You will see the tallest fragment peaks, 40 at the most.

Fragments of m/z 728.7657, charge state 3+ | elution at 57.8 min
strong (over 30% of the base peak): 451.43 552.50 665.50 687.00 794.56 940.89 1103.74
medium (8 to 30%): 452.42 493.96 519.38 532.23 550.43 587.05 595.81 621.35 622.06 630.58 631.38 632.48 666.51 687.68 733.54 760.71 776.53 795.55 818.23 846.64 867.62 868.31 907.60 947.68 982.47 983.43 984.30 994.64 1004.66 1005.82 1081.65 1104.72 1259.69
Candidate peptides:
* (+304.21)-TILTLTGVSSLEDVK(+304.21) 99%
Mods: an iTRAQ 8-plex tag on the N-terminus and an iTRAQ 8-plex tag on K15; Formula: C83[13C]14H170N22[15N]2O31; Mass error: -5.6 ppm; Matched intensity: 79%; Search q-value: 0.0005; Stretches of unproven order: T1-I2
Assignments:
451.43 y1
550.43 y2
665.50 y3
794.56 y4
907.60 y5
994.64 y6
1081.65 y7
519.38 b2
632.48 b3
733.54 b4
846.64 b5
947.68 b6
1004.66 b7
1103.74 b8
552.50 b8++
595.81 b9++
760.71 b12++
818.23 b13++
867.62 b14++
776.53 y4-H2O
493.96 b7-H2O++
587.05 b9-H2O++
630.58 b10-H2O++
687.00 b11-H2O++
452.42 y1 13C
666.51 y3 13C
795.55 y4 13C
1005.82 b7 13C
1104.72 b8 13C

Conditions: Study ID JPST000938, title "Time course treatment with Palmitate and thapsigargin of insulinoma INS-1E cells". The sample under study is from Rattus rattus. Conditions of this sample: material: INS-1E insulinoma cells; strain: INS-1E. The peptides result from digestion with trypsin. The instrument in this experiment was LTQ Orbitrap Velos; ions were fragmented by CID. Expect fragment mass errors of up to 0.5 m/z.